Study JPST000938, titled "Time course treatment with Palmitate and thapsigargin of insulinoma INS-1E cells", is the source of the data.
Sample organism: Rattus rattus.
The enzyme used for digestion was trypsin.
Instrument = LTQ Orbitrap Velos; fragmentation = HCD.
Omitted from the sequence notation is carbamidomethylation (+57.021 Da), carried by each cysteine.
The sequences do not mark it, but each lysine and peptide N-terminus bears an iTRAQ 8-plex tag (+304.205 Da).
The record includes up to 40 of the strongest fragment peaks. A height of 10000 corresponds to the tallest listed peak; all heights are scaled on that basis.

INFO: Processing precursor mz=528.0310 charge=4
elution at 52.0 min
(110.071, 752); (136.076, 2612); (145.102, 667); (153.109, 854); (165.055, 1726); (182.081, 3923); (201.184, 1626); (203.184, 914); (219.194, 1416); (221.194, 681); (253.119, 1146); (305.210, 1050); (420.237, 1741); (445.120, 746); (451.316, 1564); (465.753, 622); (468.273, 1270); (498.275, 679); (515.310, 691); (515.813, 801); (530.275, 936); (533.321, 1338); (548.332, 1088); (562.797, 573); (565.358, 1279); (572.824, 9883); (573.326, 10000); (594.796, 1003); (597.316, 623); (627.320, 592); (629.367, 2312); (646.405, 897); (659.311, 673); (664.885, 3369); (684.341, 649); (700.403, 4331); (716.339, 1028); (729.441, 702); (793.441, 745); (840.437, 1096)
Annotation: {"451.32": "y1 +K", "565.36": "y2 +N", "420.24": "b1 +D", "533.32": "b2 +L", "646.41": "b3 +I", "793.44": "b4 +M[+15.9949]", "465.75": "b5^2+ +H", "530.28": "b6^2+ +E", "594.80": "b7^2+ +E", "659.31": "b8^2+ +E", "716.34": "b9^2+ +N", "548.33": "y2-17", "515.31": "b2-18", "729.44": "b4-64", "110.07": "immonium H", "305.21": "tag ion"}
Putative peptide: DLIM[+15.9949]HEEENLNK
Estimated confidence: 0.99
Could also be: none close
Modifications: oxidation on M4 | Precursor mass error: -4.0 ppm | Share of listed intensity explained: 23% | Bonds covered: 11 of 11 | Order not shown by the fragments: none